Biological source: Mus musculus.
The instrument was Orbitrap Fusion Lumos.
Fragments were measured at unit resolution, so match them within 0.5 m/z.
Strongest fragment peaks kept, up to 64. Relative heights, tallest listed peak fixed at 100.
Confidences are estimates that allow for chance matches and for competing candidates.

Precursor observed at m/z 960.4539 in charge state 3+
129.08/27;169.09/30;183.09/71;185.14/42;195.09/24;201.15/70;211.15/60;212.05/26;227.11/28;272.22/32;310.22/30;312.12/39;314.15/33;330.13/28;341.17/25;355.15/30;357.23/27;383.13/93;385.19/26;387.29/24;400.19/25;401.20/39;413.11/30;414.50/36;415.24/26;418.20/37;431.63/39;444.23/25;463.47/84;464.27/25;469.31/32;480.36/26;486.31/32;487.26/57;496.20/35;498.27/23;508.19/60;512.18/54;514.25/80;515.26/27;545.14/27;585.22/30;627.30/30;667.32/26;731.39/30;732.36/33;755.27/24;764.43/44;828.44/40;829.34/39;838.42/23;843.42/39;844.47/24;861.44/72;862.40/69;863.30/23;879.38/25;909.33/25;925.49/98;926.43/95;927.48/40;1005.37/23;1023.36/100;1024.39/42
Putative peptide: EAEALLQSMGLTTDSPIVPPPM(ox)S(ph)PSSK (98%)
Theoretical neutral mass: 2878.3381 Da
Error: +0.6 ppm
Explained intensity: 48%
Bond coverage: 13 of 26
Source protein: Cytoplasmic dynein 1 intermediate chain 2 (Dync1i2, O88487)
Residues: 59-85
Organism: Mus musculus
Labelled peaks: {"129.08": "y1-H2O", "183.09": "b2-H2O", "201.15": "b2", "312.12": "b3-H2O", "330.13": "b3", "383.13": "b4-H2O", "400.19": "y4-H2O", "401.20": "b4", "418.20": "y4", "487.26": "y5-H3PO4", "514.25": "b5", "515.26": "b5 iso1", "585.22": "y5", "627.30": "b6", "732.36": "y6", "755.27": "b7", "828.44": "y8-H3PO4", "829.34": "y7", "879.38": "b17^2", "909.33": "y8-NH3", "925.49": "y17^2 or y9-H3PO4", "926.43": "y8", "927.48": "y8 iso1", "1005.37": "y9-H2O", "1023.36": "y9", "1024.39": "y9 iso1"}